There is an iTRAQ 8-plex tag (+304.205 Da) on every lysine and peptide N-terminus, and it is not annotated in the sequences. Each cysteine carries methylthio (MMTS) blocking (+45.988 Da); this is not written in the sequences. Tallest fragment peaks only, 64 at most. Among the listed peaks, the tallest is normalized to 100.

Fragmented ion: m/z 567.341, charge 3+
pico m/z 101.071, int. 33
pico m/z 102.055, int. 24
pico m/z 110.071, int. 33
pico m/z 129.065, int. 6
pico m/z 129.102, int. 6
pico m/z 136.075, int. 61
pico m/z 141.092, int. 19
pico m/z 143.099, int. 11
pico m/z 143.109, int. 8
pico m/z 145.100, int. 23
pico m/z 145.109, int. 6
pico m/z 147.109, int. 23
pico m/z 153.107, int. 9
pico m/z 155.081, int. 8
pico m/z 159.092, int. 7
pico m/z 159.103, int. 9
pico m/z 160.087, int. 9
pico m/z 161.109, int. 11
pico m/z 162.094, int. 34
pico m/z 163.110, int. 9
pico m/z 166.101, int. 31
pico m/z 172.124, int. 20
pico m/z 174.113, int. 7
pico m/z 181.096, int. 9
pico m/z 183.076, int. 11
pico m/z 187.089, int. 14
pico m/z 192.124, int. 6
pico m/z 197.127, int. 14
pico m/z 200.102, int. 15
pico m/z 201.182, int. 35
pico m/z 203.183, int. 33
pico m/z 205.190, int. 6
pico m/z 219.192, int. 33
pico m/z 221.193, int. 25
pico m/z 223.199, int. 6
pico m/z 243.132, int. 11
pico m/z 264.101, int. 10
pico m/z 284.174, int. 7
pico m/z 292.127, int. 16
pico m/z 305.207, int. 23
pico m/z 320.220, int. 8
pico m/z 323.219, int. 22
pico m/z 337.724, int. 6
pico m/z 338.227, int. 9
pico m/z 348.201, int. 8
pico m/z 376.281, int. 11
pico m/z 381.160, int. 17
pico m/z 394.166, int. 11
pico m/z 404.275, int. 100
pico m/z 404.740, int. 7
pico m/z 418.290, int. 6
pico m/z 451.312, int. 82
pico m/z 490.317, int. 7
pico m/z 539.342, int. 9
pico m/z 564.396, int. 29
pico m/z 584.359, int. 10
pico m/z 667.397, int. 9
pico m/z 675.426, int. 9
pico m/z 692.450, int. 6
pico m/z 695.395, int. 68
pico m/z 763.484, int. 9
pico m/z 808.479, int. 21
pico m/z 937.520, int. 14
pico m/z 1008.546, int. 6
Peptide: VYQLEAQLK [very strong, 99%]
Molecular formula: C64[13C]14H130N18[15N]2O21 | Share of listed intensity explained: 44% | Cleavages seen: 7 of 8 | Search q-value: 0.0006 | Observed mass: 1699.001 Da
Peak assignments:
imm Q: 101.071
imm E: 102.055
imm Y: 136.075
intact tag: 305.207
a1: 376.281
b1: 404.275
y1: 451.312
a2: 539.342
y2: 564.396
a3: 667.397
y3-NH3: 675.426
y3: 692.450
b3: 695.395
y4: 763.484
b4: 808.479
b5: 937.520
b6: 1008.546

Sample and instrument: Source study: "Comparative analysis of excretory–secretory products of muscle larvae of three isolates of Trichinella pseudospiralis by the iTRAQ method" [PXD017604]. Species sampled: Trichinella pseudospiralis. Recorded for this sample: material: excretory-secretory products of muscle larvae; time: muscle larva stage; isolates mixed: USA, Australia, Russia (2 channels each). Proteins were cut into peptides with trypsin. Run on Q Exactive.